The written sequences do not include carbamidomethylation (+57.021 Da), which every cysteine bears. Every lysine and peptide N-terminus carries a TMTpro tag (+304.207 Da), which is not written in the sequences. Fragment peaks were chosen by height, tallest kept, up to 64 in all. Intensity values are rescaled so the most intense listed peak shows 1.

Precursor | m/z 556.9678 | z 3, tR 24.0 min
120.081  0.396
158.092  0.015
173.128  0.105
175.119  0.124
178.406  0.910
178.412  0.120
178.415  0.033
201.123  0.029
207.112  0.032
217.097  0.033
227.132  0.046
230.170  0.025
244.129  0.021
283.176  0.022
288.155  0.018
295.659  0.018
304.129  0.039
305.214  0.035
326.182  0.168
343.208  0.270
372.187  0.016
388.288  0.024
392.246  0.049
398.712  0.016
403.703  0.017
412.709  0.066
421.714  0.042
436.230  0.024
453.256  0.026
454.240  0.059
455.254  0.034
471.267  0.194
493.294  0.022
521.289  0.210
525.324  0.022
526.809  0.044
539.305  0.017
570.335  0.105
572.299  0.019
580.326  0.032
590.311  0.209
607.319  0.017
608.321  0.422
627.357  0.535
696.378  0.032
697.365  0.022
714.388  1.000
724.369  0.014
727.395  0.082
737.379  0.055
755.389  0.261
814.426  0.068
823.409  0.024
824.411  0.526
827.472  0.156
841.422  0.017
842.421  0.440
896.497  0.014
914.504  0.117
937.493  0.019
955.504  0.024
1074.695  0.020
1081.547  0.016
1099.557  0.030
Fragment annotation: 120.081 immonium F, 158.092 y1-NH3, 173.128 SI-CO internal, 175.119 y1, 201.123 SI internal, 244.129 SGV internal, 288.155 SIS internal, 305.214 tag ion, 326.182 y3-NH3, 343.208 y3, 372.187 SGVQ internal, 392.246 b1, 453.256 y4-H2O, 454.240 y4-NH3, 471.267 y4, 493.294 a2, 521.289 b2, 570.335 y5, 580.326 a3, 590.311 b3-H2O, 608.321 b3, 627.357 y6, 696.378 y7-H2O, 697.365 y7-NH3, 714.388 y7, 727.395 a4, 737.379 b4-H2O, 755.389 b4, 814.426 a5, 824.411 b5-H2O, 827.472 y8, 842.421 b5, 896.497 y9-H2O, 914.504 y9, 937.493 b6-H2O, 955.504 b6, 1081.547 b8-H2O, 1099.557 b8
Interpretation: SESFSISGVQPAR, near certain, 99%
Modifications: only the fixed ones
Molecular formula: C66[13C]7H118N18[15N]2O24
Calculated mass: 1667.8803 Da
Error: +0.7 ppm
Explained intensity: 78%
Bonds covered: 11 of 12
Source protein: TRAF2 and NCK-interacting protein kinase (TNIK, Q9UKE5)
Protein's organism: Homo sapiens

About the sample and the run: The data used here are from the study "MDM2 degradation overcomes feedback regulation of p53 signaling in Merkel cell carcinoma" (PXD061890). Species sampled: Homo sapiens. The peptides result from digestion with trypsin. Mass spectrometer Orbitrap Fusion Lumos, fragmentation HCD.